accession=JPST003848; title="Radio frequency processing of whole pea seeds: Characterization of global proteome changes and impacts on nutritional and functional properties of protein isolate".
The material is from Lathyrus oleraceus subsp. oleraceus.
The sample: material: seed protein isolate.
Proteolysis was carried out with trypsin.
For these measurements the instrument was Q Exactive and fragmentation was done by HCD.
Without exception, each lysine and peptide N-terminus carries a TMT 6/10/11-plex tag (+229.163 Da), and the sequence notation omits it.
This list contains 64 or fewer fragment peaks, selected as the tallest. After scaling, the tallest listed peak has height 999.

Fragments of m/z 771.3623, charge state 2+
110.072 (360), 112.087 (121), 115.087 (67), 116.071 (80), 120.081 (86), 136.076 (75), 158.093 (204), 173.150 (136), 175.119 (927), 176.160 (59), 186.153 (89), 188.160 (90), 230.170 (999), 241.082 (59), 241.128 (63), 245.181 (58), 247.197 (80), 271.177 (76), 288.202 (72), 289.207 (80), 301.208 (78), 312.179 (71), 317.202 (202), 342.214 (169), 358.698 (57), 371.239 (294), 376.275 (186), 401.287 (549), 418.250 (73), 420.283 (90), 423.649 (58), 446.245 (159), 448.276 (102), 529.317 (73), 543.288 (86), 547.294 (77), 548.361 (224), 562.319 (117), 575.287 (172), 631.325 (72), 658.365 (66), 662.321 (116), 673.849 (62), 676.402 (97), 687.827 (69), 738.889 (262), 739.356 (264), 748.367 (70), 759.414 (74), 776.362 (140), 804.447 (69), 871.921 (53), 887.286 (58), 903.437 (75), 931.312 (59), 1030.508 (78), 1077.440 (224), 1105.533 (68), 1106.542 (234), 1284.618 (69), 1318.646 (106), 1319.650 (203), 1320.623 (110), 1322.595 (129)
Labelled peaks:
y1 175.119
y2 288.202
y3 401.287
b1 317.202
b2 446.245
b3 575.287
b4 662.321
b5 776.362
y1-NH3 158.093
y2-NH3 271.177
y8-CH4SO 903.437
b8-CH4SO 1077.440
a1 289.207
a2 418.250
a3 547.294
a5 748.367
prec-CH4SO 2+ 739.356
R-NH3 immonium 112.087
cleaved tag 230.170
Call: SEESNM[Oxidation]CDLLR (very strong, 99%)
Modified residues: oxidation on M6
Molecular formula: C58[13C]4H105N16[15N]O24S2
Calculated monoisotopic mass: 1540.7064 Da
Precursor mass error: +2.3 ppm
Cleavages seen: 8 of 10
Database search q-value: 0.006
Precursor neutral mass: 1540.710 Da
Order taken from the database: M6-D8